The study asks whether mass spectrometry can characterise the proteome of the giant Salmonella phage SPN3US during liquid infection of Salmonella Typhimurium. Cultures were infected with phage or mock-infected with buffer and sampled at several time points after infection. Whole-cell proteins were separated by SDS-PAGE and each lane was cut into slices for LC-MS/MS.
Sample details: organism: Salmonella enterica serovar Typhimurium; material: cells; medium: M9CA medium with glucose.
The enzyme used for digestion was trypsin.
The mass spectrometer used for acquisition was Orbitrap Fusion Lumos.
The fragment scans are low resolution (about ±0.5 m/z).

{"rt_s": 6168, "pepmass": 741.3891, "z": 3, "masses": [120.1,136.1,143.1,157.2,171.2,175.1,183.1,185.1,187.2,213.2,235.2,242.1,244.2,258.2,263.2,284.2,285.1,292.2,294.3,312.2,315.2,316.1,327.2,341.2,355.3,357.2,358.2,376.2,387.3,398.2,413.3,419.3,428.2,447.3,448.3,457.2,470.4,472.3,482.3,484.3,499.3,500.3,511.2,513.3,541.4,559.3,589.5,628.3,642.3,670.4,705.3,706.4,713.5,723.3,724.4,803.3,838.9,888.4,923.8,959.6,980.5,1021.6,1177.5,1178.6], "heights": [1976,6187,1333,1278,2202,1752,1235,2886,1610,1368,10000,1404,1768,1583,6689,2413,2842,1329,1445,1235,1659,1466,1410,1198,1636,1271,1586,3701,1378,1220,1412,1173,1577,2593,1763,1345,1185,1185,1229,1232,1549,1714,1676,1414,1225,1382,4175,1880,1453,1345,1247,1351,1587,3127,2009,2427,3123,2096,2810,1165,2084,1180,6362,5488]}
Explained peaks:
120.1  immonium F
136.1  immonium Y
175.1  y1
235.2  a2
263.2  b2
358.2  b3-H2O
376.2  b3
419.3  a4
447.3  b4
484.3  y7++
559.3  y4-NH3
589.5  y9++
628.3  b12++
670.4  b7-H2O
705.3  y5
838.9  y14++
888.4  y15++
923.8  y16++
980.5  y17++
1177.5  y9
1178.6  y9 13C
Peptide: YVLAVAADQ[+0.9840]LPLFDELC[+57.0215]KR (confidence 0.75); alternatively something else (confidence 0.25)